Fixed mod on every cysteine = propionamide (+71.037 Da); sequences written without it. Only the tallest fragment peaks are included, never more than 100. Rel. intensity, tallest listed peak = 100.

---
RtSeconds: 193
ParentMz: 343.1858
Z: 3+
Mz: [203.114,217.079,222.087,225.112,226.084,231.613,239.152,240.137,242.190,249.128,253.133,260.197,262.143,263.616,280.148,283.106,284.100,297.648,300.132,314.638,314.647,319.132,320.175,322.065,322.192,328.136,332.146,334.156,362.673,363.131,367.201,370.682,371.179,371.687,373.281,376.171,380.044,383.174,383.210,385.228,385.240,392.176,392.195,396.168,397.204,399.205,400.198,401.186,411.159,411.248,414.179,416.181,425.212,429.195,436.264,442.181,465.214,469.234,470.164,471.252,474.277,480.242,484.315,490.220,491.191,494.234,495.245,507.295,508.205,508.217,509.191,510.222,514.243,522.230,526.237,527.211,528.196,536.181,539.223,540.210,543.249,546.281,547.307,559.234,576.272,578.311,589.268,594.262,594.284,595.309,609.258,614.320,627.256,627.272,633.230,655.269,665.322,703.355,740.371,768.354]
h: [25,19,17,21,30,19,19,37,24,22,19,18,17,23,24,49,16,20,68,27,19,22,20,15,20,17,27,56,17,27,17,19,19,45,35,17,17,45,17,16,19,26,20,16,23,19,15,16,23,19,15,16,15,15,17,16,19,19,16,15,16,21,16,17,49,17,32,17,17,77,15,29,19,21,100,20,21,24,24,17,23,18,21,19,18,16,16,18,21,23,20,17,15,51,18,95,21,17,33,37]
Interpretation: QDGKDE[-18.0106]IIK - less likely, 35% or QDGKD[-18.0106]EIIK - less likely, 20% or QD[-18.0106]GKDEIIK - less likely, 20%
The peaks do not settle the modification site.
Peak assignments under the best match: 655.269 (b6); 627.272 (a6); 283.106 (b3-H2O); 768.354 (b7); 373.281 (y3); 226.084 (b2-H2O); 263.616 (b5-H2O 2+); 319.132 (b6-H2O 2+); 527.211 (b5-NH3); 260.197 (y2); 328.136 (b6 2+); 376.171 (b7-NH3 2+); 484.315 (y4)

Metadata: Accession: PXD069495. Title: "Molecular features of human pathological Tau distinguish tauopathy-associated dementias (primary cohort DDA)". Source species: Homo sapiens. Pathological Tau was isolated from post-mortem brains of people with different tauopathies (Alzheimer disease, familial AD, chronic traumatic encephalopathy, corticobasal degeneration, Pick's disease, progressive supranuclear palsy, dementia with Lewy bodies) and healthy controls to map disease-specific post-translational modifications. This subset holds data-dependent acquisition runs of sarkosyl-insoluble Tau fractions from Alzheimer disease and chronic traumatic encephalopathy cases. Sample details: material: cerebral cortex; clinical group: chronic traumatic encephalopathy; extract: sarkosyl-insoluble fraction. The sample was digested using trypsin. The spectra were recorded on timsTOF Pro.